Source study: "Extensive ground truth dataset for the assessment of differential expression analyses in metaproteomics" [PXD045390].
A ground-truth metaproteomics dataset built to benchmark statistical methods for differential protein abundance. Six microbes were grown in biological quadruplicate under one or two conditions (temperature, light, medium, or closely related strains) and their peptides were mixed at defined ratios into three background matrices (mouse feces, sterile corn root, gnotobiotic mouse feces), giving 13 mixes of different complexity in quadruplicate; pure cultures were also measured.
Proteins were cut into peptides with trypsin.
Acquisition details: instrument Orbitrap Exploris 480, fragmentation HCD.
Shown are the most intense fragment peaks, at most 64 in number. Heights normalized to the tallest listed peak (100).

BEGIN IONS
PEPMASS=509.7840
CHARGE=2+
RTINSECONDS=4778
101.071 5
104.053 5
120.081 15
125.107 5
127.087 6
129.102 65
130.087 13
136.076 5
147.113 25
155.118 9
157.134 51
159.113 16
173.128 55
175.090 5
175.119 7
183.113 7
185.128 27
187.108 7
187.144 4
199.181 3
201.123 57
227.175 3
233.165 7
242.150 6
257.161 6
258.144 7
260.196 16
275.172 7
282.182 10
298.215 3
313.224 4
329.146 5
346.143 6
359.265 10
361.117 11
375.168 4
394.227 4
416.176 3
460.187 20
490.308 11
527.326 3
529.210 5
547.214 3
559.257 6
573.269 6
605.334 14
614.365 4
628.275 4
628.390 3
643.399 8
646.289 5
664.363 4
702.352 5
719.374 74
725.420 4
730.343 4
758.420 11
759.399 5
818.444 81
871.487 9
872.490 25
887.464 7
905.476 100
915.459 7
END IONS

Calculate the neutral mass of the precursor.
It is 1017.553 Da, since (m/z − 1.00728) × 2 gives that value.

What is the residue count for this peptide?
Length: 9 residues.

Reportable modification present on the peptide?
None to report.

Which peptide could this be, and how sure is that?
LSVNDMVIK, probability 99%

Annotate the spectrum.
905.48 [y8+], 818.44 [y7+], 719.37 [y6+], 129.10 [y1-H2O+], 201.12 [b2+], 173.13 [a2+], 147.11 [y1+], 460.19 [internal VNDM], 159.11 [internal SV-CO], 260.20 [y2+], 605.33 [y5+], 130.09 [y1-NH3+], 490.31 [y4+], 361.12 [internal NDM], 282.18 [b3-H2O+], 359.27 [y3+], 183.11 [b2-H2O+], 887.46 [y8-H2O+], 187.11 [internal SV], 346.14 [internal DMV], 329.15 [internal VND], 104.05 [immonium M], 702.35 [y6-NH3+], 416.18 [internal SVND]

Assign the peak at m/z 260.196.
The ion at m/z 260.196 is y2+, corresponding to the last 2 residues (IK), charge 1+.

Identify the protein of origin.
Acetyltransferase component of pyruvate dehydrogenase complex (pdhC, Q1MH32, Rhizobium johnstonii), residues 280 to 288 (other genes whose proteins hold it: 18).

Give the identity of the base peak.
The peak at m/z 905.476 belongs to y8+, i.e. the last 8 residues (SVNDMVIK), charge 1+.

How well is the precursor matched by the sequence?
+0.6 ppm, based on a calculated m/z of 509.7837.